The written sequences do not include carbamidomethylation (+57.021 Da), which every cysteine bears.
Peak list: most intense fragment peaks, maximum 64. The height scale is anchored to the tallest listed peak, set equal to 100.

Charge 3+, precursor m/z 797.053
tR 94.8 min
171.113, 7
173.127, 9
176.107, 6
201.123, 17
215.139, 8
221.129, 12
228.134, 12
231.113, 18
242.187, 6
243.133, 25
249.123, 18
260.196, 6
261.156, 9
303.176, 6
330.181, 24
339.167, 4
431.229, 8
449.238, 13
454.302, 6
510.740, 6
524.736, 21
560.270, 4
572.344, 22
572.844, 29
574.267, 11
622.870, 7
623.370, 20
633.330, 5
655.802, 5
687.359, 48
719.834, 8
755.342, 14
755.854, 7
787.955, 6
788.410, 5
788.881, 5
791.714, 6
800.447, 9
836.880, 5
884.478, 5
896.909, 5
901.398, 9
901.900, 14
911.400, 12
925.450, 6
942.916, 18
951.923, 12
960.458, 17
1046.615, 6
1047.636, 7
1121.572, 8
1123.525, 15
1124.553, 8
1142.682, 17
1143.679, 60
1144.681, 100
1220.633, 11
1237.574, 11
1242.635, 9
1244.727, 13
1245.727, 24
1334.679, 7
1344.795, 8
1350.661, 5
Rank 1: CRAPEVSQ[-17.0265]HVYQAYETILKN (65%)
Matched peaks:
524.736: b9 2+
942.916: b16-H2O 2+
901.900: b15 2+ M+1
755.342: b13 2+
951.923: b16 2+
911.400: b8
574.267: b10 2+
901.398: b15 2+
261.156: y2
1242.635: y10
719.834: b12 2+
836.880: b14 2+
655.802: b11 2+

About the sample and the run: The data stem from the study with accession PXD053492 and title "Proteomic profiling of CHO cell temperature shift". The sample analysed here came from Cricetulus griseus. Sample details: strain: CHO-K1 (monoclonal antibody producing); material: cells; medium: SFM-II; treatment: 37 °C (no shift). Enzymatic digestion was performed using trypsin. Acquired on Orbitrap Eclipse with HCD.